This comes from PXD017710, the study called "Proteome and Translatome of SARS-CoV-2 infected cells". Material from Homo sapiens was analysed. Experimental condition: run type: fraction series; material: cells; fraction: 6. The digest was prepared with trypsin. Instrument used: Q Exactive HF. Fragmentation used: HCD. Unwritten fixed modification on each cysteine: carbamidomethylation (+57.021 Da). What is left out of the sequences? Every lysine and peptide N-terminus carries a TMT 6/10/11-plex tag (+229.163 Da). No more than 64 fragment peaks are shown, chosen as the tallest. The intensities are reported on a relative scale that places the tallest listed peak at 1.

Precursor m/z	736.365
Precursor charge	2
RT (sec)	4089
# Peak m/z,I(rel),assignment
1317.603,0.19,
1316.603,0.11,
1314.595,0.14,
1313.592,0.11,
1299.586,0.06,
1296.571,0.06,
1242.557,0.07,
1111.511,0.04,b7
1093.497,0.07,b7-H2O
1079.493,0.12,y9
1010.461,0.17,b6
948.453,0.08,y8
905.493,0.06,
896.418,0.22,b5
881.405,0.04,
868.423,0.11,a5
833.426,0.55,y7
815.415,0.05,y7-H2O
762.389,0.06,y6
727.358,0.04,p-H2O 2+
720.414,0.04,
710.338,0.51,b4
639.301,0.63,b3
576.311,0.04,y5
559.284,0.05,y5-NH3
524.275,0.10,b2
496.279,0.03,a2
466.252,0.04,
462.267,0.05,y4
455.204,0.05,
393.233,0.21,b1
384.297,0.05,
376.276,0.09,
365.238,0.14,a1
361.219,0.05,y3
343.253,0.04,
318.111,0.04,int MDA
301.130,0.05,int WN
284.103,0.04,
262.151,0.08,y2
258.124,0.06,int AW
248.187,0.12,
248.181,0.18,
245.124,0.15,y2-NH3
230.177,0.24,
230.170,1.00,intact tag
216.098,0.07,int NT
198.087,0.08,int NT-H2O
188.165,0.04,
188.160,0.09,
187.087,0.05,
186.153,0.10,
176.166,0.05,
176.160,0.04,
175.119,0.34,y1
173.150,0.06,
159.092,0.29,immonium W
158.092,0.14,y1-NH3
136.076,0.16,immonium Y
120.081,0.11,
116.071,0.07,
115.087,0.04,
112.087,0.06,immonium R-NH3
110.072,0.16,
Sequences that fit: {"YMDAWNTVSR": 0.99}
Modified residues: only the fixed ones | Elemental formula: C62[13C]4H99N16[15N]O19S | Calculated mass: 1470.7128 Da | Explained intensity: 70% | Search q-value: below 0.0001 | Protein: Mitochondrial import inner membrane translocase subunit Tim13 (TIMM13, Q9Y5L4) | Species: Homo sapiens | Measured neutral mass: 1470.715 Da